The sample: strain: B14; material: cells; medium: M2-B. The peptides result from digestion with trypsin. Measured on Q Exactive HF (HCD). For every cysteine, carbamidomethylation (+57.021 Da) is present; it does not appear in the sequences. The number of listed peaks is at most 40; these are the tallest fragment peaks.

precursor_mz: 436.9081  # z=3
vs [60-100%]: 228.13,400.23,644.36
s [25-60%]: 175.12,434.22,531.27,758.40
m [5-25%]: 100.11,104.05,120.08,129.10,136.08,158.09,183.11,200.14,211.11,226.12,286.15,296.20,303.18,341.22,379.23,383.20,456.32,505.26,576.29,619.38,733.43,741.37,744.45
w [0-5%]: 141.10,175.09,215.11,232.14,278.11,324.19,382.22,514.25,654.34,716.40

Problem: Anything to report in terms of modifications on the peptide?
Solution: No.

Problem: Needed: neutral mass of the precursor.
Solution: 1307.702 Da. Working: subtract the proton mass 1.00728 from the m/z, then multiply by 3.

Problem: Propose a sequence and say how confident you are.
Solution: KITIYNAAMAGR
Probability correct: 99%
Other possibilities: none close

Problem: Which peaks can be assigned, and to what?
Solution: Imm-M at 104.05, Imm-Y at 136.08, y1-NH3+ at 158.09, y1+ at 175.12, y2-NH3+ at 215.11, y2+ at 232.14, y3-NH3+ at 286.15, y3+ at 303.18, y4+ at 434.22, b4+ at 456.32, y5+ at 505.26, y6+ at 576.29, b5+ at 619.38, b6-NH3+ at 716.40, b6+ at 733.43
Apparently also in the isolation window: INLMPQR/2 at m/z 436.24, with b2+ at 228.13, b3+ at 341.22, y3+ at 400.23, y4+ at 531.27, y5+ at 644.36, y6+ at 758.40